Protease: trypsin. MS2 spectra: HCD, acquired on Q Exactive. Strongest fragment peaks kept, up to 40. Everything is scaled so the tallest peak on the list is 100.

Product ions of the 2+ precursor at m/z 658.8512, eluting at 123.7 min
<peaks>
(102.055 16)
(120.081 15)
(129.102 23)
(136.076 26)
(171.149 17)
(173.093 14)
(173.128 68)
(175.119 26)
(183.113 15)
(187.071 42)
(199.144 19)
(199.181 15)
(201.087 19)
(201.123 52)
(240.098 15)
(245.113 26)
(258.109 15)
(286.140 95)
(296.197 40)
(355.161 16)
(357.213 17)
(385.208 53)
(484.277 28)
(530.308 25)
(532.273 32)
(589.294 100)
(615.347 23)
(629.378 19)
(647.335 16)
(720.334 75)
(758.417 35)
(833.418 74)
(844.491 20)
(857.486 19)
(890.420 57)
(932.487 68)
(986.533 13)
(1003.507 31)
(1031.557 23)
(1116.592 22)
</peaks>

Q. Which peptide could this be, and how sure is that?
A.
1. GEVVVIMGPSGSGK | 0.85
2. GEVVVMLGPSGSGK | 0.10

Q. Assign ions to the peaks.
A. 532.27 [y6] | 589.29 [y7] | 720.33 [y8] | 833.42 [y9] | 932.49 [y10] | 1031.56 [y11] | 187.07 [b2] | 286.14 [b3] | 385.21 [b4] | 484.28 [b5] | 129.10 [y1-H2O] | 357.21 [a4] | 171.15 [internal-VV-CO] | 199.14 [internal-VV] | 102.06 [immonium E]

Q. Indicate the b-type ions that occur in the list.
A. b2, b3, b4 and b5.

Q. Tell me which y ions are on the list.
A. y6, y7, y8, y9, y10 and y11.

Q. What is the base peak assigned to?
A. Assignment for m/z 589.294: y7, i.e. the last 7 residues (GPSGSGK), charge 1+.

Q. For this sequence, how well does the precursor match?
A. Theoretical m/z = 658.8476, thus error = +5.5 ppm.